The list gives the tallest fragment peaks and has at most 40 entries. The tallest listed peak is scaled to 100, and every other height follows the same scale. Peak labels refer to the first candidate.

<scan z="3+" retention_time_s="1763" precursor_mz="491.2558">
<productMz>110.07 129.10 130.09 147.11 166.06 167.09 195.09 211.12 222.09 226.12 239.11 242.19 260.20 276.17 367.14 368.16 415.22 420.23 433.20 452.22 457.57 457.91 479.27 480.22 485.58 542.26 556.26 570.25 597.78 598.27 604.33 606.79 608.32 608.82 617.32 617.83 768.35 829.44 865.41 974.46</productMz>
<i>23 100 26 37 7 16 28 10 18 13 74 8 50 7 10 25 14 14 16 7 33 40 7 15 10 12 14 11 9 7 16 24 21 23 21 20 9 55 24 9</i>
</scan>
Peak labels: y1-H2O (129.10); b2 (239.11); y8 (829.44); y2 (260.20); y12^3 13C (457.91); y1 (147.11); y12^3 (457.57); y1-NH3 (130.09); b3 (368.16); b11^2 (606.79); y11-H2O^2 13C (608.82); immonium H (110.07); y11-H2O^2 (608.32); y11^2 (617.32); y6 (604.33); y8^2 (415.22); internal-PQ (226.12); b10^2 (542.26); internal-PQSGAE (570.25); parent-NH3^3 (485.58); a2 (211.12); b11-H2O^2 (597.78); y2-H2O (242.19); y9^2 (479.27); internal-FK (276.17); b11-NH3^2 (598.27)
Best hit: THEFKPQSGAEIK
Chance of being right: 0.99
Next best: -
Modifications: none
Error: -0.8 ppm
Matched intensity: 77%
Protein: Mitotic checkpoint serine/threonine-protein kinase BUB1 (BUB1, O43683)
Measured neutral mass: 1470.746 Da
Residues the ladder does not order: P6-Q7, S8-A10

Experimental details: Sample origin: Homo sapiens. Fragmentation type: HCD.